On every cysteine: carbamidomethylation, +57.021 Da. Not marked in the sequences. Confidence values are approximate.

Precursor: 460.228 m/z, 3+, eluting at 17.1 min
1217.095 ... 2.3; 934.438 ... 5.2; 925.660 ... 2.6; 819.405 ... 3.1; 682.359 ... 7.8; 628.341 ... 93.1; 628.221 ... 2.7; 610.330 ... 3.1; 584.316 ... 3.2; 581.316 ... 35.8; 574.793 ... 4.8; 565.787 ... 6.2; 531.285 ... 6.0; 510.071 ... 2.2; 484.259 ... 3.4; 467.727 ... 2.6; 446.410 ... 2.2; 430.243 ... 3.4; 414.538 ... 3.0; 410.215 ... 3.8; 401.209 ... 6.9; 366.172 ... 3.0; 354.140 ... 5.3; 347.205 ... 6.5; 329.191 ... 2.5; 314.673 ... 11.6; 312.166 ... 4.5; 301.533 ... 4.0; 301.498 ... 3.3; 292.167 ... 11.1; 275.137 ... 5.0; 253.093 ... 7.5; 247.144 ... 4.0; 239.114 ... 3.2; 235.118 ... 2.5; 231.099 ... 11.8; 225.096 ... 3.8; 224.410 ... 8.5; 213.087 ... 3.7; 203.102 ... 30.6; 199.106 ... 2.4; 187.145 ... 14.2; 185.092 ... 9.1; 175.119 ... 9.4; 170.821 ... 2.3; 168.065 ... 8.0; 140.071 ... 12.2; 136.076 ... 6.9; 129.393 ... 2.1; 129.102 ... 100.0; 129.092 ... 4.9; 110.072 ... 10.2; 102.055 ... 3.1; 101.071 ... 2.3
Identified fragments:
y1	175.119
y3	347.205
y4	484.259
y5	581.316
y6	682.359
y7 2+	410.215
y8	934.438
y8 2+	467.727
y10 2+	574.793
b2	231.099
y3-H2O	329.191
y7-H2O 2+	401.209
y10-H2O 2+	565.787
b2-H2O	213.087
a2	203.102
internal DHT	354.140
E immonium	102.055
H immonium	110.072
Match: TETIDHTPHTAR [0.99]
PTMs: none
Chemical formula: C57H91N19O21
Calculated mass: 1377.6637 Da
Intensity explained: 31%
Bonds covered: 8 of 11
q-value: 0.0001

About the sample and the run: In terms of species, the sample is from Streptomyces peucetius subsp. caesius. Protease for the digest: trypsin. Mass spectrometer: Q Exactive HF. Fragmentation method: HCD.